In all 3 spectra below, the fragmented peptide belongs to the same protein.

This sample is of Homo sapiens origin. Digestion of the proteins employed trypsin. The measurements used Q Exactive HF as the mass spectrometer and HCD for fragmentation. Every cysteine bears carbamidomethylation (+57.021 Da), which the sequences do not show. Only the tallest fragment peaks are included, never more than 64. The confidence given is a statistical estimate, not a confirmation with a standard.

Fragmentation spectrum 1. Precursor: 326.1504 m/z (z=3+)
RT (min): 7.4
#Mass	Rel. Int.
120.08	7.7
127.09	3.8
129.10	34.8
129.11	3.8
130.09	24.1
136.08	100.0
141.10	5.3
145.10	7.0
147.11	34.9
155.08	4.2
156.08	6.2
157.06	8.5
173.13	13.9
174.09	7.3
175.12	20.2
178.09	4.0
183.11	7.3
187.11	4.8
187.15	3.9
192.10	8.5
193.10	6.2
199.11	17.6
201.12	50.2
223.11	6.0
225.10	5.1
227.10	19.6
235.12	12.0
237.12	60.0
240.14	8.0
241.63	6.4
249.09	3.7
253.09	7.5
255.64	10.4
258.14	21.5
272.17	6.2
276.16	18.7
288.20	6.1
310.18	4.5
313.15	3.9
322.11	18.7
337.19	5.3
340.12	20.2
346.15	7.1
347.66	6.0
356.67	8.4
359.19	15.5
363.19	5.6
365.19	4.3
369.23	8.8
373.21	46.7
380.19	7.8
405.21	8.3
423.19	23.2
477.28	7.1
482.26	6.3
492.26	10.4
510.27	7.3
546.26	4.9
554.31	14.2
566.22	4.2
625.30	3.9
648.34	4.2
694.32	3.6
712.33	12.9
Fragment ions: y1-H2O at 129.10; y1-NH3 at 130.09; imm Y at 136.08; y1 at 147.11; y3++ at 187.11; int PE-CO at 199.11; int DH-CO at 225.10; int PE at 227.10; int HP at 235.12; a2 at 237.12; int DH at 253.09; y4++ at 255.64; y2-H2O at 258.14; y2 at 276.16; y5++ at 313.15; int SDH-H2O at 322.11; int SDH at 340.12; y6-H2O++ at 347.66; y6++ at 356.67; y3 at 373.21; y4-H2O at 492.26; y4 at 510.27; y5 at 625.30; y6-H2O at 694.32; y6 at 712.33
Ranked matches: {"TYSDHPEK": "99%"}

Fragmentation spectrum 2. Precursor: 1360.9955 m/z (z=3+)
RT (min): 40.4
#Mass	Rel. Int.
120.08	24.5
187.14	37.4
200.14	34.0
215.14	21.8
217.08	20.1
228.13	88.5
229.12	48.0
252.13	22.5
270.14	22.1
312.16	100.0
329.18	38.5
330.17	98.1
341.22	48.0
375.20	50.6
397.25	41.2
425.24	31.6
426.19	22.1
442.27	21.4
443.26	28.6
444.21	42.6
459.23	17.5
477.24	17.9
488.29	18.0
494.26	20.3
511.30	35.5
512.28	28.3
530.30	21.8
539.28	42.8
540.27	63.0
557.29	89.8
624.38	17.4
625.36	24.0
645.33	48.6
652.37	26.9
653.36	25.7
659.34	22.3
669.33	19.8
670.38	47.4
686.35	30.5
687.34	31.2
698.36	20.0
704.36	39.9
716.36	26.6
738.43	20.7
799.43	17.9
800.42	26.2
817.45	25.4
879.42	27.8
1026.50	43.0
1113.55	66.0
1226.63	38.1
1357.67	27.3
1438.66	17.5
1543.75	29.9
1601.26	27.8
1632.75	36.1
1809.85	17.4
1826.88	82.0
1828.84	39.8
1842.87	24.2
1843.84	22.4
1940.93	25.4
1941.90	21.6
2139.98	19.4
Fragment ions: imm F at 120.08; int TI-CO at 187.14; int IN-CO at 200.14; int TI at 215.14; int DT at 217.08; int IN at 228.13; b2 at 229.12; int PAT-H2O at 252.13; int PAT at 270.14; b3-H2O at 312.16; int TIN at 329.18; b3 at 330.17; int INL at 341.22; int NLF at 375.20; y3 at 397.25; b4-H2O at 425.24; int TINL at 442.27; int DTIN at 444.21; int TLFD at 477.24; int INLF at 488.29; y4-NH3 at 494.26; y4 at 511.30; int PATLF at 530.30; b5-H2O at 539.28; b5-NH3 at 540.27; b5 at 557.29; y5 at 624.38; int PATLFD at 645.33; b6-H2O at 652.37; b6-NH3 at 653.36; b6 at 670.38; y6 at 738.43; b7-H2O at 799.43; b7-NH3 at 800.42; b7 at 817.45; y8 at 1026.50; y9 at 1113.55; y10 at 1226.63; y11 at 1357.67; y12 at 1543.75; y28++ at 1632.75; y15-NH3 at 1809.85; y15 at 1826.88; b16 at 1842.87; y16 at 1940.93; y18 at 2139.98
Ranked matches: {"IDTINLFPATLFDAYM(ox)VAQNPGEWMLSCQNLNHLK": "98%"}

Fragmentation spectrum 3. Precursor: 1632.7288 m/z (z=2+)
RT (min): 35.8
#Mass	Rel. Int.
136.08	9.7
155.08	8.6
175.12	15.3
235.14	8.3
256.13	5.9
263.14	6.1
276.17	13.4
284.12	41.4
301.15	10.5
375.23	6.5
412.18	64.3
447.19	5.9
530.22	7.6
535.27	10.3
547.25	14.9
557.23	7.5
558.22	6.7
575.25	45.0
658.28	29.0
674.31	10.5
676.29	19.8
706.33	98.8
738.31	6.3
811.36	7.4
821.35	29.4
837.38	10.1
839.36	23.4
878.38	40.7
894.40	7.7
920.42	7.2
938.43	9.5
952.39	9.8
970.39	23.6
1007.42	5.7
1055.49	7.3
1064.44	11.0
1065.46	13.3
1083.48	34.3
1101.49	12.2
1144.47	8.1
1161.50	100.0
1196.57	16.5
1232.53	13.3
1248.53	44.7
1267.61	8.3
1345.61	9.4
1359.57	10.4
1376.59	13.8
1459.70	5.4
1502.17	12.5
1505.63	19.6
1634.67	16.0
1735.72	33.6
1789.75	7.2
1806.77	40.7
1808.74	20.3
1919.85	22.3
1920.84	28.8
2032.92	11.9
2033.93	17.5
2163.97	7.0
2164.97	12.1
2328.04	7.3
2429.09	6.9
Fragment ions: imm Y at 136.08; int PG at 155.08; y1 at 175.12; a2 at 235.14; b2 at 263.14; y2 at 276.17; int PGE at 284.12; y3 at 375.23; int PGEQ at 412.18; int YPGE at 447.19; y4 at 535.27; int PGEQY at 575.25; b6 at 674.31; int PGEQYT at 676.29; y6 at 706.33; b7 at 837.38; y8 at 878.38; b8-H2O at 920.42; b8 at 938.43; y9 at 1007.42; y10 at 1064.44; b9-H2O at 1083.48; b9 at 1101.49; y11-NH3 at 1144.47; y11 at 1161.50; b10 at 1232.53; y12 at 1248.53; b11 at 1345.61; y13 at 1376.59; y14 at 1505.63; y15 at 1634.67; y16 at 1735.72; y17 at 1806.77; y18 at 1919.85; y19 at 2032.92; y19 isotope at 2033.93; y20 at 2163.97; y20 isotope at 2164.97
Ranked matches: {"VYPGEQYTYMLLATEEQSPGEGDGNCVTR": "99%"}

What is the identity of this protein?
Ceruloplasmin (CP, P00450).

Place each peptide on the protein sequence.
VYPGEQYTYMLLATEEQSPGEGDGNCVTR (149-177), IDTINLFPATLFDAYMVAQNPGEWMLSCQNLNHLK (311-345), TYSDHPEK (937-944).

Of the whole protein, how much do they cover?
7% coverage, from 72 of 1065 residues.